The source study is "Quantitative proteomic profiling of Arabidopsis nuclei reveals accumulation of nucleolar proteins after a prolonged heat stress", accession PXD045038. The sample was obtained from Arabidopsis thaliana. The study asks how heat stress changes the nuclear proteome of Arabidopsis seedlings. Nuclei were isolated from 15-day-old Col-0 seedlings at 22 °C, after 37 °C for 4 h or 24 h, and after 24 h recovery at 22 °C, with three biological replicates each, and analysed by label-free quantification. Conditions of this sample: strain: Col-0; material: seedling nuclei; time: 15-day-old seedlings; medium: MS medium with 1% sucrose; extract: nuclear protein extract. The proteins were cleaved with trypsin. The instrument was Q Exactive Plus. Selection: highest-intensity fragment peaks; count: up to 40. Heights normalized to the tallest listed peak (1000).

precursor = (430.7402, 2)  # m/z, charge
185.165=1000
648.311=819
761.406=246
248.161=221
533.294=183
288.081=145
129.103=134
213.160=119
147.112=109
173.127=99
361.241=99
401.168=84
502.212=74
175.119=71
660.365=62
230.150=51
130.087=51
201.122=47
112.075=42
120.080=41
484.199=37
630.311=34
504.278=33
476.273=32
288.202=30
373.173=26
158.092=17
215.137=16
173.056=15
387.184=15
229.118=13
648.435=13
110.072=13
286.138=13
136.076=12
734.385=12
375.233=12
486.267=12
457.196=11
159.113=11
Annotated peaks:
- 129.103: y_1-H2O
- 130.087: y_1-NH3
- 147.112: y_1
- 173.056: int(DG)
- 185.165: a_2
- 201.122: int(ID-CO)
- 213.160: b_2
- 229.118: int(ID)
- 230.150: y_2-H2O
- 248.161: y_2
- 286.138: int(IDG)
- 288.081: int(DGD)
- 361.241: y_3
- 401.168: int(IDGD)
- 476.273: y_4
- 533.294: y_5
- 630.311: y_6-H2O
- 761.406: y_7
Assignment: VIDGDLTK 99%
PTMs: none; Molecular formula: C37H65N9O14; Calculated mass: 859.4651 Da; Precursor mass error: +0.9 ppm; Share of listed intensity explained: 64%; Bonds covered: 7 of 7; Precursor neutral mass: 859.466 Da